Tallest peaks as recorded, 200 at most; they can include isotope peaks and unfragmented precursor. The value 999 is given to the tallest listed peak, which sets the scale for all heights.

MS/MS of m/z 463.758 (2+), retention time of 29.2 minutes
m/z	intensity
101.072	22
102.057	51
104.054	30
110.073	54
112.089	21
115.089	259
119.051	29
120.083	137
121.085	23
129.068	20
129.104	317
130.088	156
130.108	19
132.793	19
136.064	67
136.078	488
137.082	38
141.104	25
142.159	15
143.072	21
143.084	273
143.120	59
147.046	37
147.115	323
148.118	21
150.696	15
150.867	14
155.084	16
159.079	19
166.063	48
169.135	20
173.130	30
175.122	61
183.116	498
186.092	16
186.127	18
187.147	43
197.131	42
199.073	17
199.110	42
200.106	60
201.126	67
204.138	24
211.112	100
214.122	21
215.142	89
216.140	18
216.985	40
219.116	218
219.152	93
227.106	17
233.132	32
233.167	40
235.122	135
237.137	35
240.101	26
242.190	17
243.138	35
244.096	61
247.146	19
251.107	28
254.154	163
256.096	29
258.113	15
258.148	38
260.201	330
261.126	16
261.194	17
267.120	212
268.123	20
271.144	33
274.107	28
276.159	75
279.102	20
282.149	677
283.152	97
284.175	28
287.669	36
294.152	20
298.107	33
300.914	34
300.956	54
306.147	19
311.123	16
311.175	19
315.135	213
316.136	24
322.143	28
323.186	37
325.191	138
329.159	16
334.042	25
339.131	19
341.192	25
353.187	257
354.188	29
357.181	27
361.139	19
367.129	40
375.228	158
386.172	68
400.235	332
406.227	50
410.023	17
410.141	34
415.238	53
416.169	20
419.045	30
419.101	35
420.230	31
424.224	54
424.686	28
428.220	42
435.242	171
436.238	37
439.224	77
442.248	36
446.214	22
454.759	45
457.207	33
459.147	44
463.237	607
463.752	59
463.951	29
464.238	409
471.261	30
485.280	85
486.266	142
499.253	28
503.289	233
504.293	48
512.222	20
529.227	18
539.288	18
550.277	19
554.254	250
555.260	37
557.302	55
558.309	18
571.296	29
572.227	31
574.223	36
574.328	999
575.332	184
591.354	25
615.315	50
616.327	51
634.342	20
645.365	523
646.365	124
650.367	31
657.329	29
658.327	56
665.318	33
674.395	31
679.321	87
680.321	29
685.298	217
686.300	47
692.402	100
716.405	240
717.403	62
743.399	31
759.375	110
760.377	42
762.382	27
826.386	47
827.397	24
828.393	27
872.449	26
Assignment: [Glu->pyro-Glu]-EVAAAQDIK [75%]
Explained peaks:
| m/z | ion |
|---|---|
| 101.072 | imm Q |
| 102.057 | imm E |
| 115.089 | int AA-CO |
| 129.104 | y1-H2O |
| 130.088 | y1-NH3 |
| 130.108 | y1-H2O M+1 |
| 143.084 | int AA |
| 147.115 | y1 |
| 148.118 | y1 M+1 |
| 183.116 | a2 |
| 200.106 | int AQ |
| 211.112 | b2 |
| 214.122 | int AAA |
| 242.190 | y2-H2O |
| 244.096 | int QD |
| 254.154 | a3 |
| 260.201 | y2 |
| 271.144 | int AAQ |
| 282.149 | b3 |
| 283.152 | b3 M+1 |
| 287.669 | y5++ |
| 315.135 | int AQD |
| 316.136 | int AQD M+1 |
| 323.186 | y6++ |
| 325.191 | a4 |
| 353.187 | b4 |
| 354.188 | b4 M+1 |
| 357.181 | int QDI |
| 375.228 | y3 |
| 386.172 | int AAQD |
| 424.224 | b5 |
| 428.220 | int AQDI |
| 485.280 | y4-H2O |
| 486.266 | y4-NH3 |
| 503.289 | y4 |
| 504.293 | y4 M+1 |
| 557.302 | y5-NH3 |
| 558.309 | y5-NH3 M+1 |
| 574.328 | y5 |
| 575.332 | y5 M+1 |
| 645.365 | y6 |
| 646.365 | y6 M+1 |
| 716.405 | y7 |
| 717.403 | y7 M+1 |
| 762.382 | b8-H2O |

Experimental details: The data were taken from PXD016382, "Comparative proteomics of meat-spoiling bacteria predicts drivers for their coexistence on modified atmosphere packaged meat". Sample conditions: material: bacterial cells; medium: meat simulation medium; time: exponential growth phase. Peptides were generated by digestion with trypsin. Data were collected with HCD fragmentation on Q Exactive HF-X.